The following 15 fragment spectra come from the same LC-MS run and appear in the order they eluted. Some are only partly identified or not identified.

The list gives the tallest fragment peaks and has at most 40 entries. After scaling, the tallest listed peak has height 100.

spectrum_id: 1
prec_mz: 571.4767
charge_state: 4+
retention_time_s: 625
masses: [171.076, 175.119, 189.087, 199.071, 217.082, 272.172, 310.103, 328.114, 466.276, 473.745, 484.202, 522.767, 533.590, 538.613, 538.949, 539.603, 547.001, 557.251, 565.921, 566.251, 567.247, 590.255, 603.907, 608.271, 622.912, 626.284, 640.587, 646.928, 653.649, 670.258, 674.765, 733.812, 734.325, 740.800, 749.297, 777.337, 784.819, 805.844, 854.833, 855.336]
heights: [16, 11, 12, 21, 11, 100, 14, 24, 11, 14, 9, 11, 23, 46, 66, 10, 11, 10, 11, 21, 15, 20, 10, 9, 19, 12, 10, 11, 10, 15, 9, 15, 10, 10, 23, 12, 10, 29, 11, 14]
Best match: ESEAGTGSSEHEDGEREGS(ph)PR
Chance of being right: 99%
Not ruled out: none close
Bond coverage: 8 of 20; Organism: Mus musculus; Measured neutral mass: 2281.878 Da
Assignments:
m/z 175.119: y1
m/z 272.172: y2
m/z 484.202: y8 2+
m/z 674.765: y11 2+
m/z 854.833: y15 2+
m/z 603.907: y16 3+
m/z 622.912: y17 3+
m/z 217.082: b2
m/z 557.251: y10-H3PO4 2+
m/z 733.812: y13-H3PO4 2+
m/z 777.337: y14-H3PO4 2+
m/z 805.844: y15-H3PO4 2+
m/z 199.071: b2-H2O
m/z 328.114: b3-H2O
m/z 189.087: a2
m/z 855.336: y15 2+ isotope

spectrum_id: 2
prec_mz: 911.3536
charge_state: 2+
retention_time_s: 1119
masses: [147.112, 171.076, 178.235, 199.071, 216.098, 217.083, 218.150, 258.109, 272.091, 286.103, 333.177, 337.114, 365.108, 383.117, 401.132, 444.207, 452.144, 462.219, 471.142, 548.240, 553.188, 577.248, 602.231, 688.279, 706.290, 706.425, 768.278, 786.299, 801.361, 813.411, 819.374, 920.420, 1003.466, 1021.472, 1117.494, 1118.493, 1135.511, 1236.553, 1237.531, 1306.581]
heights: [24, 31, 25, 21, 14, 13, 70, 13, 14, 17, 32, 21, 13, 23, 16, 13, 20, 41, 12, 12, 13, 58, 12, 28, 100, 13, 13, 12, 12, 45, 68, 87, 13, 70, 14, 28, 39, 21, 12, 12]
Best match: ESS(ph)DSTNTTIEDEDAK
Chance of being right: 75%
Not ruled out: ES(ph)SDSTNTTIEDEDAK [10%]; ESSDS(ph)TNTTIEDEDAK [10%]
Organism: Mus musculus; Measured neutral mass: 1820.693 Da
Assignments for the leading candidate:
m/z 147.112: y1
m/z 218.150: y2
m/z 333.177: y3
m/z 462.219: y4
m/z 577.248: y5
m/z 706.290: y6
m/z 819.374: y7
m/z 920.420: y8
m/z 1021.472: y9
m/z 1135.511: y10
m/z 1236.553: y11
m/z 217.083: b2
m/z 444.207: y4-H2O
m/z 688.279: y6-H2O
m/z 801.361: y7-H2O
m/z 1003.466: y9-H2O
m/z 1117.494: y10-H2O
m/z 1118.493: y10-NH3
m/z 199.071: b2-H2O
m/z 286.103: b3-H3PO4
m/z 401.132: b4-H3PO4
m/z 216.098: internal TN

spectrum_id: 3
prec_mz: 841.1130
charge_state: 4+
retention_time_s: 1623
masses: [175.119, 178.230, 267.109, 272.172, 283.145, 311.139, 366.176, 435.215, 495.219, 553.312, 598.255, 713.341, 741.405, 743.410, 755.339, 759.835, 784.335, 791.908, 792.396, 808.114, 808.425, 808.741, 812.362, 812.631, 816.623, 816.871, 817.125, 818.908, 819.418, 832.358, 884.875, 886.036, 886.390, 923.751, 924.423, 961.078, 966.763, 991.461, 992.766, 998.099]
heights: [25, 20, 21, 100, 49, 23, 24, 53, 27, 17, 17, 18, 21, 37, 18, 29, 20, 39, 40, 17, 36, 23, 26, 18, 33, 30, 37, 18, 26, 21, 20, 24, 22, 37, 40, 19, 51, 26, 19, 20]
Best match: LDHELSLDRESEAGTGSSEHEDGEREGS(ph)PR
Chance of being right: 55%
Not ruled out: another sequence or form [45%]
Measured neutral mass: 3360.423 Da
Assignments:
m/z 175.119: y1
m/z 272.172: y2
m/z 366.176: b3
m/z 495.219: b4
m/z 808.425: b7
m/z 435.215: y8-H3PO4 2+
m/z 884.875: y17-H3PO4 2+
m/z 816.623: p-H3PO4 4+
m/z 816.871: p-H3PO4 4+ isotope
m/z 817.125: p-H3PO4 4+ 2nd isotope

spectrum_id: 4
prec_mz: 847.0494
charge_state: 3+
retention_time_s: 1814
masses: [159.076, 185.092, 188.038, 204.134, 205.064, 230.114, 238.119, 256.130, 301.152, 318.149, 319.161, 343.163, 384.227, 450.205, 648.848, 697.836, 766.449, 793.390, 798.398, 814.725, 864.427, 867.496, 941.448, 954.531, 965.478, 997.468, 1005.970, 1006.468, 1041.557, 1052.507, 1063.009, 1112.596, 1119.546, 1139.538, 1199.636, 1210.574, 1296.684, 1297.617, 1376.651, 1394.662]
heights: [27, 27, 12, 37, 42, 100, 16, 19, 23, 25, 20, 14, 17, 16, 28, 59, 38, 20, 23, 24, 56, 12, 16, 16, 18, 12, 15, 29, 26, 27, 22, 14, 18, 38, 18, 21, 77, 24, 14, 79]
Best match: GM(ox)IIEHEGDRPASKT(ph)EIEMDGK
Chance of being right: 60%
Not ruled out: GM(ox)IIEHEGDRPAS(ph)KTEIEMDGK [30%]
Measured neutral mass: 2538.126 Da
Assignments for the leading candidate:
m/z 204.134: y2
m/z 319.161: y3
m/z 450.205: y4
m/z 205.064: b2
m/z 318.149: b3
m/z 301.152: y3-H2O
m/z 1119.546: y10-H3PO4
m/z 941.448: y17-H3PO4 2+
m/z 1005.970: y18-H3PO4 2+
m/z 1006.468: y18-H3PO4 2+ isotope

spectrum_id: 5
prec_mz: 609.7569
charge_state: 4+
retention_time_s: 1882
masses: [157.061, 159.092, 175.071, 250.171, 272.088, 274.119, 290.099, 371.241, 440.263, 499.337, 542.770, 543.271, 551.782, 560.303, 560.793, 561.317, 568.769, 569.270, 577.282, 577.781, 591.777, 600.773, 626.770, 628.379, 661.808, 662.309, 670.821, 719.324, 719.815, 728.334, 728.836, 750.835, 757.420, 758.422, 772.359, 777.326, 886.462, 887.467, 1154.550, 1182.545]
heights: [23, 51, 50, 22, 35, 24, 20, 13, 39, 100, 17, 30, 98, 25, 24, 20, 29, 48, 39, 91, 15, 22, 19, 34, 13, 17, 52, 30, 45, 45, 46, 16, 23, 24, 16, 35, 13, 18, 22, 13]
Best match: (ac)-ADGDS(ph)GSERGGGGGGGGGPGGFQPAPR
Chance of being right: 40%
Not ruled out: (ac)-ADGDSGS(ph)ERGGGGGGGGGPGGFQPAPR [20%]; another sequence or form [40%]
Measured neutral mass: 2434.998 Da
Assignments for the leading candidate:
m/z 440.263: y4
m/z 1154.550: y13
m/z 577.781: y13 2+
m/z 569.270: y13-NH3 2+

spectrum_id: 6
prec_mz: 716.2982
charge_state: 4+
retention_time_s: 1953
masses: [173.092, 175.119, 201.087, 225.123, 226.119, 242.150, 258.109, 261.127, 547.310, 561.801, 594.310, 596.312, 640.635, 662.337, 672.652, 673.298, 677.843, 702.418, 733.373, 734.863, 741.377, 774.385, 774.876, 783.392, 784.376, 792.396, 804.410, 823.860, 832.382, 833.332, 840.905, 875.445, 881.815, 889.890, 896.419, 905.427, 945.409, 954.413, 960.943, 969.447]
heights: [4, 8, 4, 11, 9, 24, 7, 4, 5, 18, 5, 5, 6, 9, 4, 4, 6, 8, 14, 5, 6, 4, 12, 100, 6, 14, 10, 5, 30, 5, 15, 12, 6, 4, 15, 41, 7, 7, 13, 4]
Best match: AEGAGTEEEGT(ph)PKES(ph)EPQAAADATEVK
Chance of being right: 50%
Not ruled out: AEGAGT(ph)EEEGT(ph)PKESEPQAAADATEVK [25%]; AEGAGT(ph)EEEGTPKES(ph)EPQAAADATEVK [15%]
Organism: Mus musculus; Measured neutral mass: 2861.164 Da
Assignments for the leading candidate:
m/z 547.310: y5
m/z 662.337: y6
m/z 733.373: y7
m/z 804.410: y8
m/z 875.445: y9
m/z 201.087: b2
m/z 258.109: b3
m/z 881.815: b16 2+
m/z 173.092: a2

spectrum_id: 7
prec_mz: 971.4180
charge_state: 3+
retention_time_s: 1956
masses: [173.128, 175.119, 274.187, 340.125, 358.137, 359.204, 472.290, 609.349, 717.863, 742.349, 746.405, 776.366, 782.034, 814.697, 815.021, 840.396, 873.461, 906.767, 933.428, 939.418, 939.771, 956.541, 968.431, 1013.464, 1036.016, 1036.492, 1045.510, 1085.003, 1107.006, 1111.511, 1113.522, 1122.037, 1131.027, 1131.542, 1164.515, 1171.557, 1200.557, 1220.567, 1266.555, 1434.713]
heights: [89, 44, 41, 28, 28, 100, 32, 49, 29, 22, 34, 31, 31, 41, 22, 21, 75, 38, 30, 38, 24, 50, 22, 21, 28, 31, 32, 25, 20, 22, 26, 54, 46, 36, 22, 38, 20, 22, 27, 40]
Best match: SGSGSVGNGSSRYS(ph)PSQNS(ph)PIHHIPSR
Chance of being right: 25%
Not ruled out: SGSGSVGNGSSRYSPS(ph)QNS(ph)PIHHIPSR [10%]; SGSGSVGNGSS(ph)RYSPSQNS(ph)PIHHIPSR [10%]; SGSGSVGNGS(ph)SRYSPSQNS(ph)PIHHIPSR [10%]; another sequence or form [45%]
Measured neutral mass: 2911.232 Da
Assignments for the leading candidate:
m/z 175.119: y1
m/z 359.204: y3
m/z 472.290: y4
m/z 609.349: y5
m/z 746.405: y6
m/z 956.541: y8
m/z 1220.567: y10-NH3
m/z 1085.003: y19-H3PO4 2+
m/z 358.137: b5-H2O

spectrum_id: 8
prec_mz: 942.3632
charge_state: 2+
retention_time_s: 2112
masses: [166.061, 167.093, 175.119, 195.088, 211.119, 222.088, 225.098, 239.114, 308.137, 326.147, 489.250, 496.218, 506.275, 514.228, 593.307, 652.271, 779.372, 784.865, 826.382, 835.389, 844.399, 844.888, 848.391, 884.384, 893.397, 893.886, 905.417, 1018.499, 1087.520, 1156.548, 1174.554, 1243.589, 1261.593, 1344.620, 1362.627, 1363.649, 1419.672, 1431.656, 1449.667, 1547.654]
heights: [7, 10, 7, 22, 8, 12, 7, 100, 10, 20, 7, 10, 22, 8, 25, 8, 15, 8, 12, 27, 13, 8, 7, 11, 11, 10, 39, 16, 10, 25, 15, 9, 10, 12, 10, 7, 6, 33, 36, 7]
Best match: THSTSS(ph)SIGS(ph)GESPFSR
Chance of being right: 45%
Not ruled out: THSTSSS(ph)IGS(ph)GESPFSR [40%]; THSTS(ph)SSIGS(ph)GESPFSR [5%]
Organism: Mus musculus; Measured neutral mass: 1882.712 Da
Assignments for the leading candidate:
m/z 175.119: y1
m/z 506.275: y4
m/z 593.307: y5
m/z 779.372: y7
m/z 239.114: b2
m/z 326.147: b3
m/z 514.228: b5
m/z 489.250: y4-NH3
m/z 848.391: y8-H3PO4
m/z 905.417: y9-H3PO4
m/z 1018.499: y10-H3PO4
m/z 1547.654: y15-H3PO4
m/z 308.137: b3-H2O
m/z 496.218: b5-H2O
m/z 211.119: a2
m/z 225.098: internal HS

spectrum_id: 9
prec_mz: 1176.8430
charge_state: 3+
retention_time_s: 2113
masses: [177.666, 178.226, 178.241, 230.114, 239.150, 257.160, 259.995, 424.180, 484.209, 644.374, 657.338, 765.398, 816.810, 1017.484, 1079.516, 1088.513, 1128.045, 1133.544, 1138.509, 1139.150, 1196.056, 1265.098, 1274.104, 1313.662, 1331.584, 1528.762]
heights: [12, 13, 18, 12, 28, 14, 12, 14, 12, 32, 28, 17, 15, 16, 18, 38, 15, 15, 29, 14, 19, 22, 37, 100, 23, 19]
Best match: QKS(ph)DAEEDGVTGSQDEEDSKPKAEEDEILNR
Chance of being right: 20%
Not ruled out: QKSDAEEDGVTGS(ph)QDEEDSKPKAEEDEILNR [15%]; QKSDAEEDGVTGSQDEEDS(ph)KPKAEEDEILNR [15%]; QKSDAEEDGVT(ph)GSQDEEDSKPKAEEDEILNR [10%]; another sequence or form [40%]
Measured neutral mass: 3527.507 Da
Assignments for the leading candidate:
m/z 644.374: y5
m/z 1017.484: y8
m/z 1088.513: y9
m/z 1313.662: y11
m/z 657.338: y11 2+
m/z 257.160: b2
m/z 239.150: b2-H2O

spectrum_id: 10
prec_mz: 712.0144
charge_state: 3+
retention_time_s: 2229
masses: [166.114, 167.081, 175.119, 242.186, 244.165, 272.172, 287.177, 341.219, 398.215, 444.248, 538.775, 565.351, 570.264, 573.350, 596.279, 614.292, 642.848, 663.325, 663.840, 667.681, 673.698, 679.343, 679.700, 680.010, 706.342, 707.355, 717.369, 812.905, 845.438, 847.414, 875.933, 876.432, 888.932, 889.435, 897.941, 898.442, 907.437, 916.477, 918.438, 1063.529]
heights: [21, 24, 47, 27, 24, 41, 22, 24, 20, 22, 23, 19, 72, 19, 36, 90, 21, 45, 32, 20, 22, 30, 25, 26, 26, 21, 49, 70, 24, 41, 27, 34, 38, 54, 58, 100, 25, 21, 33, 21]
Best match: LKTS(ph)PNEGLSGNPADLERR
Chance of being right: 90%
Not ruled out: none close
Bond coverage: 6 of 18; Organism: Mus musculus; Measured neutral mass: 2133.021 Da
Assignments:
m/z 175.119: y1
m/z 166.114: y2 2+
m/z 573.350: y4
m/z 287.177: y4 2+
m/z 707.355: y13 2+
m/z 812.905: y15 2+
m/z 242.186: b2
m/z 847.414: y16-H3PO4 2+
m/z 897.941: y17-H3PO4 2+
m/z 706.342: p-NH3 3+
m/z 898.442: y17-H3PO4 2+ isotope

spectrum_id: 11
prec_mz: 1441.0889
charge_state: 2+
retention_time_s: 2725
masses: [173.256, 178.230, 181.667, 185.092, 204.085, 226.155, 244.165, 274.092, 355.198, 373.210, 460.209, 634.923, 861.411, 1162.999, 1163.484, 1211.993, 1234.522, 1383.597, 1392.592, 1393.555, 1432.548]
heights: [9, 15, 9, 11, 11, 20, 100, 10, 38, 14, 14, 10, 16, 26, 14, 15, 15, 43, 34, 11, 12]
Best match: ETQTPLATHQS(ph)EEDEEDEEMVEPK
Chance of being right: 35%
Not ruled out: ETQTPLAT(ph)HQSEEDEEDEEMVEPK [15%]; ETQT(ph)PLATHQSEEDEEDEEMVEPK [5%]; another sequence or form [45%]
Measured neutral mass: 2880.163 Da
Assignments for the leading candidate:
m/z 244.165: y2
m/z 373.210: y3
m/z 861.411: y7
m/z 1234.522: y10
m/z 460.209: b4
m/z 226.155: y2-H2O
m/z 355.198: y3-H2O
m/z 1432.548: p-NH3 2+

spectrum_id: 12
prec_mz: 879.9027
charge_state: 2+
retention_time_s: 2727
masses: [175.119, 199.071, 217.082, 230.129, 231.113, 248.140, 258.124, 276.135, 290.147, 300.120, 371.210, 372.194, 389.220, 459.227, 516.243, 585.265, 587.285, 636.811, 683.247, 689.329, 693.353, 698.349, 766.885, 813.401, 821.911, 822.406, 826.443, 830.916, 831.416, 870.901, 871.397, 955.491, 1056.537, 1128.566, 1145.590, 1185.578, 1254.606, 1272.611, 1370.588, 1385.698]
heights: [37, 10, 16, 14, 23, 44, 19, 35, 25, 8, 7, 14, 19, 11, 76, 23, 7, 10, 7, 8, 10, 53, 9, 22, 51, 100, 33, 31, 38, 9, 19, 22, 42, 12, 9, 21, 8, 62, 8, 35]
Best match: QFLSETEKLS(ph)PEDR
Chance of being right: 99%
Not ruled out: none close
Bond coverage: 6 of 13; Organism: Mus musculus; Measured neutral mass: 1757.791 Da
Assignments:
m/z 175.119: y1
m/z 290.147: y2
m/z 516.243: y4
m/z 683.247: y5
m/z 1370.588: y11
m/z 276.135: b2
m/z 389.220: b3
m/z 585.265: y5-H3PO4
m/z 698.349: y6-H3PO4
m/z 826.443: y7-H3PO4
m/z 955.491: y8-H3PO4
m/z 1056.537: y9-H3PO4
m/z 1185.578: y10-H3PO4
m/z 1272.611: y11-H3PO4
m/z 636.811: y11-H3PO4 2+
m/z 1385.698: y12-H3PO4
m/z 693.353: y12-H3PO4 2+
m/z 766.885: y13-H3PO4 2+
m/z 258.124: b2-H2O
m/z 371.210: b3-H2O
m/z 372.194: b3-NH3
m/z 459.227: b4-NH3
m/z 587.285: b5-H2O
m/z 1145.590: b10-H3PO4
m/z 248.140: a2
m/z 830.916: p-H3PO4 2+
m/z 870.901: p-H2O 2+
m/z 871.397: p-NH3 2+
m/z 199.071: internal SE-H2O
m/z 217.082: internal SE
m/z 831.416: p-H3PO4 2+ isotope

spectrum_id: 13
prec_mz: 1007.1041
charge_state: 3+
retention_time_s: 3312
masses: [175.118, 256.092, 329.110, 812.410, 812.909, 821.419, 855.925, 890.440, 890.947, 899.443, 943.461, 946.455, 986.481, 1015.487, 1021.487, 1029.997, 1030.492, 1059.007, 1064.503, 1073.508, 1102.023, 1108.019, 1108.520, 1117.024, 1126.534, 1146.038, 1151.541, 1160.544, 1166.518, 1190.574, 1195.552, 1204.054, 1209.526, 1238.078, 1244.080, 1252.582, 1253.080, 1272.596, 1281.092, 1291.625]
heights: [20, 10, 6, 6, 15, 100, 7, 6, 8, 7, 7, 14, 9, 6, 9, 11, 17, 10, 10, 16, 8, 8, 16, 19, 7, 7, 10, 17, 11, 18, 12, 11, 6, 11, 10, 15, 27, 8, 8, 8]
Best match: ASDSGPSSSSSSSSS(ph)PPRTPFPYITC(cam)HR
Chance of being right: 95%
Not ruled out: none close
Bond coverage: 6 of 27; Organism: Mus musculus; Measured neutral mass: 3018.290 Da
Assignments:
m/z 175.118: y1
m/z 946.455: y7
m/z 1190.574: y9
m/z 1291.625: y10
m/z 821.419: y13 2+
m/z 1209.526: y21 2+
m/z 812.410: y13-H2O 2+
m/z 812.909: y13-NH3 2+
m/z 855.925: y14-H3PO4 2+
m/z 899.443: y15-H3PO4 2+
m/z 986.481: y17-H3PO4 2+
m/z 1029.997: y18-H3PO4 2+
m/z 1073.508: y19-H3PO4 2+
m/z 1117.024: y20-H3PO4 2+
m/z 1160.544: y21-H3PO4 2+
m/z 1204.054: y22-H3PO4 2+
m/z 1252.582: y23-H3PO4 2+
m/z 1281.092: y24-H3PO4 2+
m/z 256.092: b3-H2O
m/z 1030.492: y18-H3PO4 2+ isotope
m/z 1253.080: y23-H3PO4 2+ isotope

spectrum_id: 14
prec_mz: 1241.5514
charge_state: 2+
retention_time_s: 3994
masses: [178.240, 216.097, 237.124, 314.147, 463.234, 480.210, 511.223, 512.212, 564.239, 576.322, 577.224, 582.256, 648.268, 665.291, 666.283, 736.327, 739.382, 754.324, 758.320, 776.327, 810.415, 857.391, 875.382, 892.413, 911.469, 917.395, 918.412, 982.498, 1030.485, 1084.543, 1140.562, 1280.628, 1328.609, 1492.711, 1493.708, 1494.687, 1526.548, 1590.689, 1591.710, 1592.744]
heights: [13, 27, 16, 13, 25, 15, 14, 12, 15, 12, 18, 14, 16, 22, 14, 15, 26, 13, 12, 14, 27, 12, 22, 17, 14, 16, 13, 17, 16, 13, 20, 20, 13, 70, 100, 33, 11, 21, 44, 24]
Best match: TYNTNAQVPDS(ph)AGTATAYLC(cam)GVK
Chance of being right: 95%
Not ruled out: none close
Bond coverage: 10 of 22; Measured neutral mass: 2481.088 Da
Assignments:
m/z 463.234: y4
m/z 576.322: y5
m/z 739.382: y6
m/z 810.415: y7
m/z 911.469: y8
m/z 982.498: y9
m/z 1140.562: y11
m/z 1590.689: y15
m/z 480.210: b4
m/z 665.291: b6
m/z 892.413: b8
m/z 1280.628: y13-H3PO4
m/z 1492.711: y15-H3PO4
m/z 577.224: b5-NH3
m/z 648.268: b6-NH3
m/z 776.327: b7-NH3
m/z 875.382: b8-NH3
m/z 237.124: a2
m/z 216.097: internal NT
m/z 314.147: internal NAQ
m/z 1493.708: y15-H3PO4 isotope

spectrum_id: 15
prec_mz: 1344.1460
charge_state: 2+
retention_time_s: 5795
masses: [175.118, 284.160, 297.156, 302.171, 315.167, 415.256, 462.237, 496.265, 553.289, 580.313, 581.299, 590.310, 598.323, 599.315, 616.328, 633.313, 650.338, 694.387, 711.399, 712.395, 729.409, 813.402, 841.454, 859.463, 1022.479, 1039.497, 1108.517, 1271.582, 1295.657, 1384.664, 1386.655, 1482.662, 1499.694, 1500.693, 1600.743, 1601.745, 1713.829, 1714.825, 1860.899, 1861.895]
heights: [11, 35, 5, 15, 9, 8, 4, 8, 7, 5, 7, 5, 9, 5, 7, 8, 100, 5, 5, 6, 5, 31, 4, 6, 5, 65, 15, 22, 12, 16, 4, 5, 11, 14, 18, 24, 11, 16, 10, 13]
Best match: STLINSLFLTDLYS(ph)PEYPGPSHR
Chance of being right: 99%
Not ruled out: none close
Bond coverage: 11 of 22; Organism: Mus musculus; Measured neutral mass: 2686.277 Da
Assignments:
m/z 175.118: y1
m/z 496.265: y4
m/z 553.289: y5
m/z 650.338: y6
m/z 813.402: y7
m/z 1039.497: y9
m/z 1482.662: y12
m/z 302.171: b3
m/z 415.256: b4
m/z 616.328: b6
m/z 729.409: b7
m/z 633.313: y6-NH3
m/z 1022.479: y9-NH3
m/z 1108.517: y10-H3PO4
m/z 1271.582: y11-H3PO4
m/z 1384.664: y12-H3PO4
m/z 1499.694: y13-H3PO4
m/z 1600.743: y14-H3PO4
m/z 1713.829: y15-H3PO4
m/z 1860.899: y16-H3PO4
m/z 284.160: b3-H2O
m/z 598.323: b6-H2O
m/z 599.315: b6-NH3
m/z 711.399: b7-H2O
m/z 712.395: b7-NH3
m/z 859.463: b8-NH3
m/z 297.156: internal INS-H2O
m/z 315.167: internal INS
m/z 462.237: internal NSLF
m/z 1500.693: y13-H3PO4 isotope
m/z 1601.745: y14-H3PO4 isotope
m/z 1714.825: y15-H3PO4 isotope
m/z 1861.895: y16-H3PO4 isotope

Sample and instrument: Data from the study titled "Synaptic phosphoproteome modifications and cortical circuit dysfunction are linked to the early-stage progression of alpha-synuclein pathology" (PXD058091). Material from Mus musculus was analysed. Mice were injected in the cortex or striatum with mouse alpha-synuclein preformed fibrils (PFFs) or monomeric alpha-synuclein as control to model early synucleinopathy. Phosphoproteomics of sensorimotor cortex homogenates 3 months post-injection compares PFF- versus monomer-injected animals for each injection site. Cortex homogenized in ammonium bicarbonate with inhibitors, acetone precipitated, reduced/alkylated (iodoethanol), barocycler trypsin digestion, C18 desalting, PolyMAC phosphopeptide enrichment; nanoLC C18 160-min gradient, Orbitrap Fusion Lumos DDA HCD. Recorded for this sample: strain: C57; material: sensorimotor cortex homogenate; treatment: monomeric alpha-synuclein (control); time: 3 months post-injection; extract: phosphopeptide enrichment (PolyMAC). Proteins were subjected to digestion with trypsin. Acquisition: HCD on Orbitrap Fusion Lumos.